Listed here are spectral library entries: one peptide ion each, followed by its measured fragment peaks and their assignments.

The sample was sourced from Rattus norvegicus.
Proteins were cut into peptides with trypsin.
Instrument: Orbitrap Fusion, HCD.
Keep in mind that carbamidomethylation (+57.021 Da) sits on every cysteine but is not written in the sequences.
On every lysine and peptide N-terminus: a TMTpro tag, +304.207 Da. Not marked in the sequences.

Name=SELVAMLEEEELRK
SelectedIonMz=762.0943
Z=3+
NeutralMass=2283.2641
m/z (Th)  rel. int.  annotation
173.4998  965
215.1389  111  internal EL-CO
230.1702  671
232.1770  166
233.1803  257
243.1340  169  internal EL
259.0921  121  internal EE
305.2143  479  intact tag
360.7559  335  y3(2+)
367.2239  152
388.2876  318
392.2465  213  b1
402.7427  255
451.3195  621  y1
468.2622  127
489.7979  138  y5(2+)
490.2994  151  y5(2+) iso1
493.2934  179  a2
521.2882  657  b2
554.3192  192  y6(2+)
590.3931  298  y2-NH3
606.3773  159  a3
634.3721  999  b3
703.4783  141  y3-NH3
720.5035  195  y3
733.4405  752  b4
776.4207  130  y10(2+)
776.9236  216  y10(2+) iso1
804.4770  796  b5
826.4570  157
832.5210  150  y4-NH3
882.9942  154
926.4858  288
926.9887  417
935.5175  317  b6
947.5174  201
952.5137  108
978.5873  175  y5
1028.0560  240
1048.6018  105  b7
1054.0587  109
1055.0624  125
1056.0640  170
1057.0671  247
1062.0706  328
1062.5698  964
1090.6023  132  y6-NH3
1107.6298  185  y6
1178.6467  102
1236.6716  334  y7
1349.7568  467  y8
1480.7957  314  y9
1551.8331  465  y10
1552.8361  601  y10 iso1
1650.8962  119  y11
1651.9052  232  y11 iso1
1696.8372  99
1959.0072  99
1962.9934  358
1964.9933  220
1967.9995  160
1970.0176  145
1972.0151  219
1974.0215  206
ID confidence: 99%

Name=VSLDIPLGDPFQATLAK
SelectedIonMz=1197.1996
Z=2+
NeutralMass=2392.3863
m/z (Th)  rel. int.  annotation
159.0915  28
173.4990  362
173.5034  25
175.1188  81
179.1695  31
183.1490  55  internal IP-CO
201.1228  24  internal SL
211.1439  28  internal IP
217.1335  35
227.1026  26
230.1700  152
232.1764  28
233.1799  88
262.1544  26
268.1650  30  internal PLG
305.2140  266  intact tag
348.2561  56
373.1865  92  internal PFQ
376.2876  150  a1
383.1920  145  internal PLGD
388.2874  71
404.2824  396  b1
418.2983  71
433.2725  24
444.2236  52  internal PFQA
450.3161  35
451.3194  461  y1
452.2835  33
467.7304  60
473.3039  28  b2-H2O
491.3143  164  b2
522.3564  250  y2
527.2602  37
548.3722  35
564.4026  27
576.4031  30  a3
604.3981  102  b3
635.4402  124  y3
640.3455  26
644.3392  33
661.3884  24
718.4231  32
719.4248  999  b4
736.4879  162  y4
755.3724  42
797.0881  24
804.5143  56  a5
807.5244  101  y5
831.4136  25
832.5087  366  b5
879.4650  26
936.5829  31
968.7689  24
970.5023  24
1042.6434  36  b7
1163.6805  26
1179.7029  181  y8
1180.7072  182  y8 iso1
1214.6904  82  b9
1215.6951  100  b9 iso1
1352.7535  24
1503.9755  27
1561.8901  43  y12
1562.8888  76  y12 iso1
ID confidence: 99%

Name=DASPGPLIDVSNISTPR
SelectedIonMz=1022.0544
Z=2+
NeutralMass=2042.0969
m/z (Th)  rel. int.  annotation
173.4975  47
173.5022  40
175.1188  89  y1
230.1700  181
233.1801  63
255.1449  196  y2-NH3
272.1714  235  y2
305.2141  104  intact tag
337.2231  60
348.2564  49
365.2180  82  internal PGPL
373.2190  63  y3
415.2218  46
420.2409  838  b1
439.2545  69  internal PLID
450.3070  41
460.2507  104  y4
463.2829  116  a2
471.7640  81
478.3018  74  internal PGPLI
491.2780  494  b2
528.3060  59
550.3149  244  a3
560.2993  114  b3-H2O
573.3351  56  y5
577.3073  41
578.3099  999  b3
593.3287  153  internal PGPLID
670.3518  43  y6-NH3
687.3776  71  y6
692.3970  33
732.3837  185  b5
774.4096  118  y7
804.9355  44
829.4507  67
855.4667  41  y8-H2O
873.4777  903  y8
893.4702  42
914.5258  52  a7
942.5197  128  b7
971.4782  38  y9-NH3
988.5038  231  y9
1000.0414  73
1006.5574  39
1013.0479  83  parent-H2O(2+)
1055.6031  76  b8
1101.5876  93  y10
1170.6321  125  b9
1214.6705  36  y11
1269.6981  35  b10
1311.7253  129  y12
1368.7462  119  y13
1421.7725  51
1465.7985  600  y14
1552.8293  135  y15
1623.8671  322  y16
1738.8950  34
1864.9526  32
1869.9576  44
1881.9633  96
1882.9652  214
1885.9742  116
1886.9788  150
1887.9839  202
ID confidence: 99%

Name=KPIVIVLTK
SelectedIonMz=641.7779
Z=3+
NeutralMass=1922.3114
m/z (Th)  rel. int.  annotation
120.0807  163
136.0757  386
173.4976  87
173.5023  62
175.1189  97
183.1491  99  internal PI-CO
185.1648  64  internal IV-CO
189.0869  59
211.1441  93  internal PI
213.1596  61  internal IV
217.1335  145
230.1701  366
233.1802  80
245.1283  152
267.1718  114
305.2142  399  intact tag
310.2123  206  internal PIV
322.2409  61
323.2249  98
355.2642  258
369.2617  630  b1(2+)
388.2878  201
417.7880  88  b2(2+)
419.2571  452
423.2963  116  internal PIVI
434.2568  195
451.3196  583  y1
452.2825  66
460.3326  275
474.3299  554  b3(2+)
509.8669  148
522.3585  130
523.8642  999  b4(2+)
552.3673  552  y2
565.3666  77
566.4088  91
578.3808  91
579.9055  64
580.4061  681  b5(2+)
581.3514  77
581.3952  65
582.3956  244
585.3313  93
597.3201  115
609.3893  95
612.3307  197
629.9404  374  b6(2+)
631.3369  74
665.4510  489  y3
676.3403  111
686.4821  67  b7(2+)
697.4194  91
725.4148  285
737.5158  258  b1
764.5198  266  y4
877.6033  150  y5
882.5946  89
884.6021  246
891.6014  63
970.5381  61
976.6733  73  y6
1004.6852  79
1186.8075  186  y8
1613.0753  87
ID confidence: 99%

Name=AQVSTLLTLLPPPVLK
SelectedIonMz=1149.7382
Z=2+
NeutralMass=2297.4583
m/z (Th)  rel. int.  annotation
169.1333  58  internal PV-CO
173.4989  216
183.1490  72
195.1126  60  internal PP
197.1281  52  internal PV
230.1700  146
233.1282  55
233.1799  60
261.1230  45
305.2141  220  intact tag
312.1552  38
332.1602  51
348.2562  69  a1
369.1765  40
376.2513  275  b1
376.2875  56
378.2219  42
387.2271  59
388.2879  40
391.2336  81  internal PPPV
404.2824  274
407.2650  59  internal PPVL
451.3196  545  y1
452.7743  56
472.7897  100
476.3189  45  a2
504.3104  389  b2
517.7975  43
548.3724  106
550.8347  66
564.4034  289  y2
575.3835  98  a3
603.3780  269  b3
614.4191  87
637.3842  60
663.4714  50  y3
672.3989  40  b4-H2O
690.4100  189  b4
760.5244  291  y4
773.4474  128  b5-H2O
791.4573  270  b5
800.5118  40
847.5195  48
857.5769  538  y5
876.5472  44  a6
886.5305  129  b6-H2O
904.5416  361  b6
927.5446  43
944.5721  141
945.5754  150
954.6296  999  y6
1017.6255  290  b7
1041.6343  43
1067.7111  51  y7
1074.6478  51
1100.6616  238  b8-H2O
1118.6729  197  b8
1119.6763  230  b8 iso1
1154.7159  63
1213.7462  157  b9-H2O
1214.7495  197  b9-H2O iso1
1231.7581  43  b9
1344.8438  49  b10
1345.8452  70  b10 iso1
ID confidence: 99%